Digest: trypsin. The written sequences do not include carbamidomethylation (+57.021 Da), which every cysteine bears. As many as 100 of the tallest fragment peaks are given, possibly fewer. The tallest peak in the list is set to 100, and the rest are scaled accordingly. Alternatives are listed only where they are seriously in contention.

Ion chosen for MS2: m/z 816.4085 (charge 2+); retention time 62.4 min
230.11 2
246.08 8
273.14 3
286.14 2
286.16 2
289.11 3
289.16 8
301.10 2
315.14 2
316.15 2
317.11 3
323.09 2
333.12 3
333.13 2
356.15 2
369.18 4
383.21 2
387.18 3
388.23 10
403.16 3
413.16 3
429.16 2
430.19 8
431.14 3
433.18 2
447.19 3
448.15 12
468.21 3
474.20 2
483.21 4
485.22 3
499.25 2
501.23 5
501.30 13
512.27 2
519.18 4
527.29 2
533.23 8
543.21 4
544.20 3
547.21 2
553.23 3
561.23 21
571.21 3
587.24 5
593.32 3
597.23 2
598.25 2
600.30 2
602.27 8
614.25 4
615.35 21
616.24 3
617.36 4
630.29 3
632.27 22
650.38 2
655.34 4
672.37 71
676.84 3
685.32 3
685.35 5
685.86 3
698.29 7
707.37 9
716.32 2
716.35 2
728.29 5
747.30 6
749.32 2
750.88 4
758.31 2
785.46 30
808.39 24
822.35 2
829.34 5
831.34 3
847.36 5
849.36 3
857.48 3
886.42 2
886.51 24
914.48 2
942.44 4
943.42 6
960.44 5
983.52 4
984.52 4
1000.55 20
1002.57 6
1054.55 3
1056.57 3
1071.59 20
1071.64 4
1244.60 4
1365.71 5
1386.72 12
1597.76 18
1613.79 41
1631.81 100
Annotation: 246.08 is b2, 289.16 is y2, 316.15 is int(SDL), 317.11 is int(NSD), 333.12 is b3, 387.18 is int(SDLA), 388.23 is y3, 430.19 is int(NSDL), 448.15 is b4, 501.30 is y4, 527.29 is y10-H2O²⁺, 533.23 is a5, 543.21 is b5-H2O, 544.20 is b5-NH3, 561.23 is b5, 614.25 is b6-H2O, 615.35 is y5, 632.27 is b6, 655.34 is y6-NH3, 672.37 is y6, 685.35 is y13-NH3²⁺, 728.29 is b7-H2O, 750.88 is y14²⁺, 785.46 is y7, 829.34 is b8-H2O, 847.36 is b8, 886.51 is y8, 942.44 is b9-H2O, 943.42 is b9-NH3, 960.44 is b9, 983.52 is y9-NH3, 984.52 is y9-NH3 isotope, 1000.55 is y9, 1054.55 is y10-NH3, 1071.59 is y10, 1244.60 is b12, 1386.72 is y13, 1631.81 is precursor
Best hit: MNSDLANTLGNLVNR
Certainty: near certain, 99%
Also possible: none found
Modified residues: none | Chemical formula: C66H114N22O24S | Backbone bonds with an ion: 13 of 14 | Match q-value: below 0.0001